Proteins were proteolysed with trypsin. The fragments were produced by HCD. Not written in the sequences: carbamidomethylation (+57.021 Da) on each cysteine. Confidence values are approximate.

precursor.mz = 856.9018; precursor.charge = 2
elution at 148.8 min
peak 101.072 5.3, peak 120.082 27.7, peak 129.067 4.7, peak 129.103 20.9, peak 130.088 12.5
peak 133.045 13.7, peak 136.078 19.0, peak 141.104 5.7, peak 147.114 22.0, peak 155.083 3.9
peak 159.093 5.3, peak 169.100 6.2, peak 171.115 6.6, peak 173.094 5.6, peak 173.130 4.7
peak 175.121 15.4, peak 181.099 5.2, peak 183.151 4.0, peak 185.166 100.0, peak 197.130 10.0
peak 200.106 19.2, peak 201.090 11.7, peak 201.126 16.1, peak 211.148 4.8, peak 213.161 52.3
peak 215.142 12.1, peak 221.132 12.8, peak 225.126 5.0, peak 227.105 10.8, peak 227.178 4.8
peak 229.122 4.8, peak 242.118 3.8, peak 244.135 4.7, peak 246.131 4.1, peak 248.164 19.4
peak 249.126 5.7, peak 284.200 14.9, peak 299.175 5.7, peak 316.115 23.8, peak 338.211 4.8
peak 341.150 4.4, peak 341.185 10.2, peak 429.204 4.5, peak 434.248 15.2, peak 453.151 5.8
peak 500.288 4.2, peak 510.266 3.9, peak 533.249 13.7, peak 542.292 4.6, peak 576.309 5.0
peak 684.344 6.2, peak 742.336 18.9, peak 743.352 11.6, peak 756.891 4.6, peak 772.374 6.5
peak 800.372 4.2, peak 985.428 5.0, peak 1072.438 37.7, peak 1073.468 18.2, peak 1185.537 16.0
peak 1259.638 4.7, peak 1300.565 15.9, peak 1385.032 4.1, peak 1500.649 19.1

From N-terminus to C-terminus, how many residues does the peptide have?
The peptide is 14 residues long.

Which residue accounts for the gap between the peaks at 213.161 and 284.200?
A difference of 71.039 is observed; it matches alanine (A), residue mass 71.037.

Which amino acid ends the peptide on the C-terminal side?
Lysine, K.

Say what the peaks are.
| m/z | ion |
|---|---|
| 185.166 | a2 |
| 213.161 | b2 |
| 1072.438 | y8 |
| 120.082 | imm(F) |
| 316.115 | internal-AED |
| 147.114 | y1 |
| 129.103 | y1-H2O |
| 248.164 | y2 |
| 1500.649 | y12 |
| 201.126 | internal-LS |
| 1185.537 | y9 |
| 1300.565 | y10 |
| 434.248 | y3 |
| 284.200 | b3 |
| 133.045 | imm(C(cam)) |
| 130.088 | y1-NH3 |
| 201.090 | internal-AE |
| 171.115 | internal-VA |
| 173.094 | internal-AE-CO |
| 159.093 | imm(W) |
| 985.428 | y7 |
| 229.122 | internal-DL |
| 173.130 | internal-LS-CO |
| 429.204 | internal-AEDL |
| 800.372 | y13++ |
| 510.266 | b5-H2O |

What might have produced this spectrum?
LVAEDLSQ(deam)DCFWTK
Estimated confidence: near certain
Next best: none

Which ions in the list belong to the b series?
b2 and b3.

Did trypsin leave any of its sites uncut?
None present.

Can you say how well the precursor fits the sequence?
Theoretical m/z = 856.8954, thus error = +7.4 ppm.

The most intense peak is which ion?
At m/z 185.166 the ion is a2, which denotes the first 2 residues (LV), charge 1+, minus CO.